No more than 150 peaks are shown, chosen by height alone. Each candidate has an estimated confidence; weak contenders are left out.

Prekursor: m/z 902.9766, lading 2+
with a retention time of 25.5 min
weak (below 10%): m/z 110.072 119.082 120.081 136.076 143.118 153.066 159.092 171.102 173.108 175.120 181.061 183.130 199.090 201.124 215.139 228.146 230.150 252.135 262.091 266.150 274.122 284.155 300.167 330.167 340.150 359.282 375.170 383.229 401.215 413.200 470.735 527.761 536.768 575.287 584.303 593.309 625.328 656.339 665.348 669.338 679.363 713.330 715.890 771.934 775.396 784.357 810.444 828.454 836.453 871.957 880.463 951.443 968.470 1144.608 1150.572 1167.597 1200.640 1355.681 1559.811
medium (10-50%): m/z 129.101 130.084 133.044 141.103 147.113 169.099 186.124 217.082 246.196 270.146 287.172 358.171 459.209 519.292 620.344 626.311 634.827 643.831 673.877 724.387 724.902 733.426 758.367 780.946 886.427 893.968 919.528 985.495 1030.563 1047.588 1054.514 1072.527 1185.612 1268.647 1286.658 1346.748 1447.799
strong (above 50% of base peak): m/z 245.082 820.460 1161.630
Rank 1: DELTK(+57.02)NQVSLTC(+57.02)LVK
Conf.: 90%
Modifications: carbamidomethylation on K5 and carbamidomethylation on C12; Formula: C76H133N21O27S; Mass error: -0.8 ppm; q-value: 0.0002; Order not fixed by the main ion series: D1-E2, C12-V14
Ion assignments: y1-H2O at 129.101, y1-NH3 at 130.084, imm. C(cam) at 133.044, y1 at 147.113, internal-SL at 201.124, internal-LT at 215.139, a2 at 217.082, internal-C(+57.02)L at 274.122, internal-TK(+57.02) at 287.172, internal-K(+57.02)N at 300.167, a3 at 330.167, b3-H2O at 340.150, internal-LTC(+57.02) at 375.170, internal-TK(+57.02)N at 401.215, b4 at 459.209, y4 at 519.292, b9-H2O++ at 527.761, b9++ at 536.768, b10-H2O++ at 584.303, b10++ at 593.309, y5 at 620.344, b5-H2O at 626.311, b11-H2O++ at 634.827, b11++ at 643.831, y11++ at 673.877, y12-NH3++ at 715.890, y6 at 733.426, b6 at 758.367, y13-H2O++ at 771.934, y13++ at 780.946, y7 at 820.460, y14-H2O++ at 836.453, b7 at 886.427, parent-H2O++ at 893.968, y8 at 919.528, b8-NH3 at 968.470, b8 at 985.495, y9-NH3 at 1030.563, y9 at 1047.588, b9-H2O at 1054.514, b9 at 1072.527, y10-NH3 at 1144.608, y10 at 1161.630, b10-H2O at 1167.597, b10 at 1185.612, b11-H2O at 1268.647, b11 at 1286.658, y11 at 1346.748, y12 at 1447.799

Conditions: Species: Homo sapiens. The study tests whether human amniotic fluid glycoproteins bind the macrophage galactose-type C-type lectin (MGL, CLEC10A), a possible immunoregulatory route during pregnancy. Amniotic fluid proteins were isolated by MGL pull-down and by the GalNAc-binding lectins WFL and VVL, and identified by LC-MS/MS. MGL-isolated proteins were also separated by gel into fractions. Recorded for this sample: material: amniotic fluid. The digestion used trypsin. Measurements were performed with Orbitrap Exploris 480 as the instrument.